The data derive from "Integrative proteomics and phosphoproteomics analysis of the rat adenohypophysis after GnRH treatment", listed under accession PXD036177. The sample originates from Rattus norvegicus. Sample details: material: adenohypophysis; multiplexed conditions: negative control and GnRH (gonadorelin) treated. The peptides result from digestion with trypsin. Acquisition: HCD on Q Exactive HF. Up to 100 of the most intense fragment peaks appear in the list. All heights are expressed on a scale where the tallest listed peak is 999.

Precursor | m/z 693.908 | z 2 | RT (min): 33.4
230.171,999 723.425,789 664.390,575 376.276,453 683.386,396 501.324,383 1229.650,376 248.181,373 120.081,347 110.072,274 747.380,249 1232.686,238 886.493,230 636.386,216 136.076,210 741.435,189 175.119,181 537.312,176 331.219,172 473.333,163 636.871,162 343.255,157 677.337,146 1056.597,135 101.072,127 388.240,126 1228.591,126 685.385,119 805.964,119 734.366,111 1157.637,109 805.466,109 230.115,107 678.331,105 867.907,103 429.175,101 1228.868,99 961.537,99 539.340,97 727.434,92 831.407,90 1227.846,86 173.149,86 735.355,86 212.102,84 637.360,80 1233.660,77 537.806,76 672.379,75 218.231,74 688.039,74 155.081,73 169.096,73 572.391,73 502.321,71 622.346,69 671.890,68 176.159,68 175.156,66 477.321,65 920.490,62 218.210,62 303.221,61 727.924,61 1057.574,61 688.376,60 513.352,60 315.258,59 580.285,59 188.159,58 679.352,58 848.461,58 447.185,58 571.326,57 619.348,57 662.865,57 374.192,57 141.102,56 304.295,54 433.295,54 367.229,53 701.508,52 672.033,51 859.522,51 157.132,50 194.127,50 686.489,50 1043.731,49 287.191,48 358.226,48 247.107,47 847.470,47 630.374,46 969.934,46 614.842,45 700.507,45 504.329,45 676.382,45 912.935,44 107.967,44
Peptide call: [TMT6plex]-TGLYPSYK[TMT6plex]
Estimated confidence: firm
Calculated monoisotopic mass: 1385.7960 Da
Cleavages seen: 6 of 7
Stretches of unproven order: P5-S6
Ions assigned:
230.171	cleaved tag
723.425	y4
664.390	b4
376.276	y1
501.324	b3
886.493	y5
136.076	imm(Y)
331.219	b1
473.333	a3
1056.597	y7
388.240	b2
539.340	y2
303.221	a1